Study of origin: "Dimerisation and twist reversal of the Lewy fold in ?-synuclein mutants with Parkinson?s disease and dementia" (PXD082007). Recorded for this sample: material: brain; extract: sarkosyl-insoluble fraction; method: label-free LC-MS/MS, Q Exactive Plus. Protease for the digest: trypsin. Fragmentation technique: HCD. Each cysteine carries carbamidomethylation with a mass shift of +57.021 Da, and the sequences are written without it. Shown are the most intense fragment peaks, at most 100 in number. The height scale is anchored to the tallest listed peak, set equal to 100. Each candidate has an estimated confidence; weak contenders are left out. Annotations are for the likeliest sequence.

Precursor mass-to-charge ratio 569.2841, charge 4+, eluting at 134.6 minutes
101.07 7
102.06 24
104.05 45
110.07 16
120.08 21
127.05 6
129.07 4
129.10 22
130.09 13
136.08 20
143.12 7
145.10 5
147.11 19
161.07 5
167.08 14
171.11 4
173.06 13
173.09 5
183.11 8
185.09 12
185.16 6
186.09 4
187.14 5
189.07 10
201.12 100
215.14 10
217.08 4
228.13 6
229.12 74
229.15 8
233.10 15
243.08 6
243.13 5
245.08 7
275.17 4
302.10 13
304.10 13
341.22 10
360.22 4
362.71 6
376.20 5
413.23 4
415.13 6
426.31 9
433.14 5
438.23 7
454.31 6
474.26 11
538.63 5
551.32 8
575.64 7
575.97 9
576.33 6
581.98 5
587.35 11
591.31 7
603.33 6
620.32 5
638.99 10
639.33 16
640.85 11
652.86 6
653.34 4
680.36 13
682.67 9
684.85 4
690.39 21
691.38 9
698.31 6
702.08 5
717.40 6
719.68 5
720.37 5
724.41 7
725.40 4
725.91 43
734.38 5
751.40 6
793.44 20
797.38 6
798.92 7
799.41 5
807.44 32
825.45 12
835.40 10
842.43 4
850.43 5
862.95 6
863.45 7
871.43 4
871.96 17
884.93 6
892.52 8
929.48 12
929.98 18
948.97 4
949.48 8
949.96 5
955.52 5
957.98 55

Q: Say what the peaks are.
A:
- a2, 201.12
- b2, 229.12
- y17++, 957.98
- M immonium, 104.05
- y13++, 725.91
- y14++, 807.44
- E immonium, 102.06
- y1-H2O, 129.10
- y12++, 690.39
- Y immonium, 136.08
- y1, 147.11
- y16++ isotope, 929.98
- y15++, 871.96
- y17+++ isotope, 639.33
- H immonium, 110.07
- internal-MGD, 304.10
- internal-GDE, 302.10
- y1-NH3, 130.09
- internal-GD, 173.06
- y16++, 929.48
- y7, 825.45
- y4, 474.26
- y11++, 640.85
- y5, 587.35
- internal-MG, 189.07
- y17+++, 638.99
- y18+++, 682.67
- y17-NH3++, 949.48
- y2-NH3, 229.15
- internal-DE, 245.08
- y15-NH3++, 863.45
- internal-AV-CO, 143.12
- y6, 724.41
- y14-NH3++, 798.92
- y6++, 362.71
- y15-H2O++, 862.95
- internal-LN, 228.13
- y10++, 576.33
- y14+++, 538.63
- internal-EMGD, 433.14
- internal-MG-CO, 161.07
- internal-AV, 171.11
- y3, 360.22
- y7++, 413.23
- internal-DE-CO, 217.08

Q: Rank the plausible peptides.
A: VEMGDEYAVERAVTHLNNVK (0.99)

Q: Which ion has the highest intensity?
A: The peak at m/z 201.12 is the ion a2, which here means the first 2 residues (VE), charge 1+, minus CO.

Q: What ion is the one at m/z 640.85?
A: Ion y11++ is the peak at m/z 640.85: the last 11 residues (ERAVTHLNNVK), charge 2+.